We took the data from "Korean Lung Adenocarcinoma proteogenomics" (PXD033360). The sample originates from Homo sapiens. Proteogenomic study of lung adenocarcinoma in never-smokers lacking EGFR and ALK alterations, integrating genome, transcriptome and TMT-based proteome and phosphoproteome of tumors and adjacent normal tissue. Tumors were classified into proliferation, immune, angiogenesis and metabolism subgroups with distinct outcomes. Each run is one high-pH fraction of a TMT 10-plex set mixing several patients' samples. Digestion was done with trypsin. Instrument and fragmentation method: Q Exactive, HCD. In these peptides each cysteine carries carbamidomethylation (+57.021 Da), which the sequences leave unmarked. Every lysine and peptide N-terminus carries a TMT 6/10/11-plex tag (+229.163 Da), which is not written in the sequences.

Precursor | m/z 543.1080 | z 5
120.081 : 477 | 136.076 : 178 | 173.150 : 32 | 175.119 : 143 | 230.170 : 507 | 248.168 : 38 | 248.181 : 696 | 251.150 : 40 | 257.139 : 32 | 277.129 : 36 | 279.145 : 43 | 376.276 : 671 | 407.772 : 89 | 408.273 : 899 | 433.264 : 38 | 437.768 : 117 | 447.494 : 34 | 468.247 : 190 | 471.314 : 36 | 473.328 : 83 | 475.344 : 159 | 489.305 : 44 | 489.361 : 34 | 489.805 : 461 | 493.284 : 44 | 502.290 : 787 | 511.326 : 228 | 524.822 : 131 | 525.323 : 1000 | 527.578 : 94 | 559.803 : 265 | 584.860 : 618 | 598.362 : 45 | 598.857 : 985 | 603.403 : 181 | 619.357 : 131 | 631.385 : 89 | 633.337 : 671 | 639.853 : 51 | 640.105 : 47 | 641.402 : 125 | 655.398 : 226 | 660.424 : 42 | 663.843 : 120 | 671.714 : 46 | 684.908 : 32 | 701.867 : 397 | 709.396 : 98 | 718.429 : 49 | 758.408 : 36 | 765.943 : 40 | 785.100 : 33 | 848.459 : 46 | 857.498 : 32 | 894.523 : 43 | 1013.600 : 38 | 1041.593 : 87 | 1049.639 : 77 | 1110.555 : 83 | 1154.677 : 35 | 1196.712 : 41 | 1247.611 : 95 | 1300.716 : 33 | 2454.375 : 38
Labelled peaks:
- 376.276: y1
- 475.344: y2
- 603.403: y4
- 718.429: y5
- 437.768: y6++
- 502.290: y7++
- 559.803: y8++
- 633.337: y9++
- 701.867: y10++
- 468.247: y10+++
- 758.408: y11++
- 408.273: b3++
- 489.805: b4++
- 1049.639: b5
- 525.323: b5++
- 1196.712: b6
- 598.857: b6++
- 655.398: b7++
- 857.498: y6-NH3
- 493.284: y7-H2O++
- 251.150: internal IH
- 120.081: immonium F
- 136.076: immonium Y
- 230.170: whole tag
Sequence: LKDYAFIHFDERDGAVK (confident, 99%)
Elemental formula: C117[13C]12H198N27[15N]3O33
Calculated mass: 2710.5051 Da
Share of listed intensity explained: 69%
Cleavages seen: 13 of 16
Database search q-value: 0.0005
From protein: Heterogeneous nuclear ribonucleoprotein Q (SYNCRIP, O60506)
Residues: 370-386
Taxon: Homo sapiens
Residues whose order the peaks leave open: L1-D3, G14-A15